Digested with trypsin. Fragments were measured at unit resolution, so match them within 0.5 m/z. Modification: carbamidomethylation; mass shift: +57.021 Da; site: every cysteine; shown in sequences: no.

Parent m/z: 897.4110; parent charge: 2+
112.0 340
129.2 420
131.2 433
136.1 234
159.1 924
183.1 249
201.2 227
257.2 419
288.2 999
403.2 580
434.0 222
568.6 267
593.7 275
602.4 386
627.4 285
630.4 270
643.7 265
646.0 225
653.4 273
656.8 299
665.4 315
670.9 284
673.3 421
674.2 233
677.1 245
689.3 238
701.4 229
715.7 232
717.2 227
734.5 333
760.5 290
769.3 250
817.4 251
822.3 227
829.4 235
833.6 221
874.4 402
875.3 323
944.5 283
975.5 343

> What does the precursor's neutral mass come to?
1792.807 Da; that is (m/z − 1.00728) times 2.

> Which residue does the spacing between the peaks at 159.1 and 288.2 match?
The observed gap, 129.1, agrees with the residue mass of glutamate (E), 129.0.

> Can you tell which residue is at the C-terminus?
K = lysine.

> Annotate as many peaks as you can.
ion	m/z
y3 +KQK	403.2
y5 +AQ	602.4
y6 +A	673.3
y7 +S	760.5
y8 +G	817.4
y9 +G	874.4
y10 +T	975.5
b2 +SA	159.1
b3 +E	288.2
y1-H2O	129.2
y2-H2O	257.2
a2	131.2
y6 M+1	674.2

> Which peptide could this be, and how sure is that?
SAEVDSDDTGGSAAQKQK (0.99)

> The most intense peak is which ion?
m/z 288.2: b3, the first 3 residues (SAE), charge 1+.